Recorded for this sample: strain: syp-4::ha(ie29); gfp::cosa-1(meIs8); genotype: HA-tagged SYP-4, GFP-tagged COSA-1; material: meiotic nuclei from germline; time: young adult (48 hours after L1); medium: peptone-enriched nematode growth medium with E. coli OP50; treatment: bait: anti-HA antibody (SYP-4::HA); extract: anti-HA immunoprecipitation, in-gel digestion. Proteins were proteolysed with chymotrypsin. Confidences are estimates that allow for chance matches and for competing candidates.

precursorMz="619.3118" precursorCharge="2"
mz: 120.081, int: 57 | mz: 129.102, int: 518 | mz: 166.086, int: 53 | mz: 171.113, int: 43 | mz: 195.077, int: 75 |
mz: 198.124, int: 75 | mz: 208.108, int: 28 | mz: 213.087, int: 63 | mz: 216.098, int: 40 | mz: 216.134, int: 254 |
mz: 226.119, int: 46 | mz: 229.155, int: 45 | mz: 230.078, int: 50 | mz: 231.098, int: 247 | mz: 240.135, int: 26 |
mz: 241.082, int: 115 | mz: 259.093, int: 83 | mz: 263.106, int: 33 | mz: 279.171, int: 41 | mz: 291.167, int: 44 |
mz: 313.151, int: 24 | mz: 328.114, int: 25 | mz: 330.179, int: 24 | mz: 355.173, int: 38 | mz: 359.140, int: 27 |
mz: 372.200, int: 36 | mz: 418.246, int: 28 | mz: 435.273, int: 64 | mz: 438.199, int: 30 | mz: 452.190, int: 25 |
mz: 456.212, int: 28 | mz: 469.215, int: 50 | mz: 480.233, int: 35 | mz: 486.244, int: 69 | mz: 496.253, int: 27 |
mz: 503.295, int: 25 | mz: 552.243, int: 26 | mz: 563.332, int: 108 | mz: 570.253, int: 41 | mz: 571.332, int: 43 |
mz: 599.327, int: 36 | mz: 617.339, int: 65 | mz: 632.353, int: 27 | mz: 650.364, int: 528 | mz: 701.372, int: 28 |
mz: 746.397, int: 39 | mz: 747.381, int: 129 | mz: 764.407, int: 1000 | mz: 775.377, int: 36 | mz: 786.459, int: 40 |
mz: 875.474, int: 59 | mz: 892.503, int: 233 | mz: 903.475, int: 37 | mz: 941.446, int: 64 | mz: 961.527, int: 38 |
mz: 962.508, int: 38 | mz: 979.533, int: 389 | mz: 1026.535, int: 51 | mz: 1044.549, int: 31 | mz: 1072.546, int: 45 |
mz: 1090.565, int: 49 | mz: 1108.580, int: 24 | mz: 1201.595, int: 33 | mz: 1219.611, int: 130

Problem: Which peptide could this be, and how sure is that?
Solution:
1. EESKNSQRLF	99%

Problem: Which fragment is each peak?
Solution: 166.086 = y1; 279.171 = y2; 435.273 = y3; 563.332 = y4; 650.364 = y5; 764.407 = y6; 892.503 = y7; 979.533 = y8; 1108.580 = y9; 259.093 = b2; 480.233 = b8^2; 1072.546 = b9; 418.246 = y3-NH3; 632.353 = y5-H2O; 746.397 = y6-H2O; 747.381 = y6-NH3; 875.474 = y7-NH3; 961.527 = y8-H2O; 962.508 = y8-NH3; 1090.565 = y9-H2O; 241.082 = b2-H2O; 328.114 = b3-H2O; 456.212 = b4-H2O; 570.253 = b5-H2O; 941.446 = b8-H2O; 231.098 = a2; 1044.549 = a9; 198.124 = SK-H2O internal; 216.098 = SQ internal; 216.134 = SK internal; 330.179 = SKN internal; 372.200 = SQR internal; 486.244 = NSQR internal; 120.081 = immonium F

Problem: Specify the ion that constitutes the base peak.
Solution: m/z 764.407 is y6: the last 6 residues (NSQRLF), charge 1+.

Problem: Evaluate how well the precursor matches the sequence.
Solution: Computed m/z 619.3122, giving -0.7 ppm error.